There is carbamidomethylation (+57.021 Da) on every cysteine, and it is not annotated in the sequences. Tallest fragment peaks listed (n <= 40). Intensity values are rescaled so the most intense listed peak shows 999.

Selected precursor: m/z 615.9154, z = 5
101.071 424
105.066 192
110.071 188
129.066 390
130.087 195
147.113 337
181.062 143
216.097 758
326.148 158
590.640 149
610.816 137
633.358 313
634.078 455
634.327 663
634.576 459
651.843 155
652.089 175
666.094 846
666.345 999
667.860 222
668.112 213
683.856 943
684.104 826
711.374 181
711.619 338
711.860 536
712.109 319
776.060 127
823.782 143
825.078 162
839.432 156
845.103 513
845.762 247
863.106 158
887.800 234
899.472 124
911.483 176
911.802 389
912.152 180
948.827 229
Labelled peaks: 101.071 -> a2 | 110.071 -> imm H | 129.066 -> b2 | 130.087 -> y1-NH3 | 147.113 -> y1 | 216.097 -> b3 | 326.148 -> b4-H2O | 590.640 -> y15 3+ | 633.358 -> y5 | 666.345 -> y11 2+ | 845.103 -> y22 3+ | 887.800 -> y24 3+ | 899.472 -> y7 | 911.483 -> y25 3+
Peptide matches:
* GASQAGAPQGRVPEARPNSM(ox)VVEHPEFLK [0.90]
Mods: oxidation on M20
Chemical formula: C132H211N41O42S
Mass error: +1.6 ppm
Share of listed intensity explained: 37%
From protein: Gelsolin (GSN, P06396)
Position in protein: 33-61
Taxon: Homo sapiens
Observed mass: 3074.541 Da
Order not fixed by the main ion series: G1-A2, G6-A7, P8-E14, A15-N18, S19-V22, E23-H24, P25-L28

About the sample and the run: In terms of species, the sample is from Homo sapiens. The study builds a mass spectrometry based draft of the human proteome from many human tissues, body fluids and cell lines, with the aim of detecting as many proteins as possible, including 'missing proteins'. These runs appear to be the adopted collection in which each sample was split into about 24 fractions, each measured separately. Enzyme used for proteolysis: trypsin. The spectra were recorded with HCD fragmentation.